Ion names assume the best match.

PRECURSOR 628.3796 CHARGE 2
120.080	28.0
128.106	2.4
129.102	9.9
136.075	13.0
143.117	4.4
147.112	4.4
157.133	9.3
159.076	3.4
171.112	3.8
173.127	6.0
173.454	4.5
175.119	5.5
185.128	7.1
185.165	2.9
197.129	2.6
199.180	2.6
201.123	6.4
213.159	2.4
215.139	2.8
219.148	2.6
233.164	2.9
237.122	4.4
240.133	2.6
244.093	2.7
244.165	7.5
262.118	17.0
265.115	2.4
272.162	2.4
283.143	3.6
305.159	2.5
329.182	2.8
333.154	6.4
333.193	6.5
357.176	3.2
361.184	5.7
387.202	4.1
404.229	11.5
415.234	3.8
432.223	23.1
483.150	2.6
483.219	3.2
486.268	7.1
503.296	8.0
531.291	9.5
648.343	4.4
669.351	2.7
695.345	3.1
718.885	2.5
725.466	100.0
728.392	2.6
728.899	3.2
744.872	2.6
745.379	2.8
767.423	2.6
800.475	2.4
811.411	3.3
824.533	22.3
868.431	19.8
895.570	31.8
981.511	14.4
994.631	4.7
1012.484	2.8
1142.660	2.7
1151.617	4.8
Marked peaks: y(1) +R = 175.119, y(7) = 725.466, y(8) +V = 824.533, y(9) +A = 895.570, y(10) +V = 994.631, b(3) +GGF = 262.118, b(4) +V = 361.184, b(5) +A = 432.223, b(6) +V = 531.291, a(4) = 333.193, a(5) = 404.229, a(6) = 503.296, int(VA-CO) = 143.117, int(LA-CO) = 157.133, int(VA) = 171.112, int(LA) = 185.128, int(VL-CO) = 185.165, int(VP) = 197.129, int(VL) = 213.159, immonium F = 120.080
Peptide candidates: {"GGFVAVPVVLAAR": "90%"}
Source protein: UDP-N-acetylglucosamine--N-acetylmuramyl-(pentapeptide) pyrophosphoryl-undecaprenol N-acetylglucosamine transferase (murG, A0ABV1DF68)
Location: 99-111
Organism: Enterocloster hominis
Residues whose order the peaks leave open: G1-F3, P7-A12

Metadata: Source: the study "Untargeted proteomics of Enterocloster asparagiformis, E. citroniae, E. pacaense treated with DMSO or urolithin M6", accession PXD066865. Conditions of this sample: material: cell lysate; treatment: vehicle (DMSO); time: 4 h. The peptides come from proteins digested with trypsin. Instrument: Orbitrap Fusion.